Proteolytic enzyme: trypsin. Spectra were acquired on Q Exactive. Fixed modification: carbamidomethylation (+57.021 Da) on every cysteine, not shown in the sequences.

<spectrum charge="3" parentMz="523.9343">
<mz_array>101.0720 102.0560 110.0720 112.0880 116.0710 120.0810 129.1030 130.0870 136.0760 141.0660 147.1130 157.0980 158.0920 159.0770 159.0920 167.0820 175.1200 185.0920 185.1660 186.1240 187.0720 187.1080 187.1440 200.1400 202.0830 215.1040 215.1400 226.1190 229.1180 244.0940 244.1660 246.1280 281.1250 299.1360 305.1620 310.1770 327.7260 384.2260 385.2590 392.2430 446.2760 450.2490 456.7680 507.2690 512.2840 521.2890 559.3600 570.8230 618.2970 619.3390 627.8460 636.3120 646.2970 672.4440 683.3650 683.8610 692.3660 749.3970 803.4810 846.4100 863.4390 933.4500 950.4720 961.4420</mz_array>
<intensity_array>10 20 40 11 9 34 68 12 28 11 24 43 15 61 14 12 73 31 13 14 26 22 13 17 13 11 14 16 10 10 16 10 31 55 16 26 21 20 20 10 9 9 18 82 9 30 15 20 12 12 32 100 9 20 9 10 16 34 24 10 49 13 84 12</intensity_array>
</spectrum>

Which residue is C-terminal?
Arginine (R).

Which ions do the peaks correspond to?
175.1200 y1 | 159.0770 a2 | 627.8460 y10++ | 521.2890 y8++ | 187.0720 b2 | 327.7260 y5++ | 570.8230 y9++ | 385.2590 y3 | 102.0560 E immonium | 456.7680 y7++ | 692.3660 y11++ | 158.0920 y1-NH3 | 619.3390 y10-NH3++ | 112.0880 R-NH3 immonium | 392.2430 y6++ | 683.8610 y11-NH3++ | 683.3650 y11-H2O++ | 512.2840 y8-H2O++

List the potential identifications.
DAENVEEELRPLR
Reliability: 99%

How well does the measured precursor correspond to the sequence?
Calculation gives m/z 523.9338, hence an error of +1.0 ppm.